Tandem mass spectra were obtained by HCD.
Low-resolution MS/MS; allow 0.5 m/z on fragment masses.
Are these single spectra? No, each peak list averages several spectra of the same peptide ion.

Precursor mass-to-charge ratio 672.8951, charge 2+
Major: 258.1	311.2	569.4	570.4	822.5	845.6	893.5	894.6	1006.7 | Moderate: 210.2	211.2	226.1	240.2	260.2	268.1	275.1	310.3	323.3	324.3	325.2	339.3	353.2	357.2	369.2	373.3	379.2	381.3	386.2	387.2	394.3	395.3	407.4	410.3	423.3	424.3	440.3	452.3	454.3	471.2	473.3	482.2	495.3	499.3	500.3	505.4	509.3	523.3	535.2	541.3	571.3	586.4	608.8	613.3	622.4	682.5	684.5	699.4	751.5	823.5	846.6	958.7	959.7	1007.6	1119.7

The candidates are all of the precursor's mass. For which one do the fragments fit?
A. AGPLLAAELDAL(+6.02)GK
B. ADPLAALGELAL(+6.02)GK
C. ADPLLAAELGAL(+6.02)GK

Selected: A, AGPLLAAELDAL(+6.02)GK. Matches (b and y ions) = 14 for A, 2 for B and 3 for C.

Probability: 0.99
Marked peaks:
  226.1 b3
  311.2 a4
  323.3 y3
  339.3 b4
  394.3 y4
  424.3 a5
  452.3 b5
  495.3 a6
  505.4 b6-H2O
  509.3 y5
  523.3 b6
  622.4 y6
  751.5 y7
  822.5 y8
  823.5 y8+i
  893.5 y9
  894.6 y9+i
  1006.7 y10
  1007.6 y10+i
  1119.7 y11